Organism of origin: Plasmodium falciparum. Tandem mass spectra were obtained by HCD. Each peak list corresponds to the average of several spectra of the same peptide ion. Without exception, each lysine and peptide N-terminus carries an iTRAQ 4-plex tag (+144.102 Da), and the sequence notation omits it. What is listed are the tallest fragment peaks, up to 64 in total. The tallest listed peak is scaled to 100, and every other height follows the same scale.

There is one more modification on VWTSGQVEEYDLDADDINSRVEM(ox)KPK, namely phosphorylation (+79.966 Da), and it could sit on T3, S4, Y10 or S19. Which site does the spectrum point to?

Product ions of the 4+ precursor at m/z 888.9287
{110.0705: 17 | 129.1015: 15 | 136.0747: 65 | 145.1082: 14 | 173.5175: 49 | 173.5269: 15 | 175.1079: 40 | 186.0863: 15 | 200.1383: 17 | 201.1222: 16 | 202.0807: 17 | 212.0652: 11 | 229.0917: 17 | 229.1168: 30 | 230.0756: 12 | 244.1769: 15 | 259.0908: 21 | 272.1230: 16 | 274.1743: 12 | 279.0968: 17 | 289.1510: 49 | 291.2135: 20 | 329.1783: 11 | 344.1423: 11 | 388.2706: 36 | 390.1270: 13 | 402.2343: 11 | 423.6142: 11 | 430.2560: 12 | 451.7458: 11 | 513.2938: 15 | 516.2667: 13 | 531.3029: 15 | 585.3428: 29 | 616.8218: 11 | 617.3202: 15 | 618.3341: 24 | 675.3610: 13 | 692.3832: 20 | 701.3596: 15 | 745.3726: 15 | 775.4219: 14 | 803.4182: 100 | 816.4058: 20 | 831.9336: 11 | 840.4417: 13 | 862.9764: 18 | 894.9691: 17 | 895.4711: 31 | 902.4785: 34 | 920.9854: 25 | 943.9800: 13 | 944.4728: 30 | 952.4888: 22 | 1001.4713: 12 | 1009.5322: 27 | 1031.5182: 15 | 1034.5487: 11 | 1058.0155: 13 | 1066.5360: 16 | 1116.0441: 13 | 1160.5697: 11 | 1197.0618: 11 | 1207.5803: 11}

site: S19 | peptide: VWTSGQVEEYDLDADDINS(ph)RVEM(ox)KPK. y13++ at 943.9800, y14++ at 1001.4713 and y15++ at 1058.0155 will fit S19 but will not fit Y10. A modification at S19 accounts for b4 at 618.3341, b6 at 803.4182 and b7 at 902.4785, whereas one at S4 does not. Evidence: b4 at 618.3341, b6 at 803.4182 and b7 at 902.4785. Fits S19. Does not fit T3.

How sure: high
Explained peaks:
mz,ion
136.0747,immonium Y
145.1082,cleaved tag
244.1769,b1
291.2135,y1
344.1423,int. DLD
388.2706,y2
430.2560,b2
513.2938,b3-H2O
531.3029,b3
618.3341,b4
675.3610,b5
775.4219,a6
803.4182,b6
894.9691,y13-H3PO4++
895.4711,y13-H3PO4++ 13C
902.4785,b7
943.9800,y13++
944.4728,y13++ 13C
952.4888,y14-H3PO4++
1001.4713,y14++
1031.5182,b8
1058.0155,y15++
1066.5360,y16-H3PO4++
1160.5697,b9
1197.0618,y17++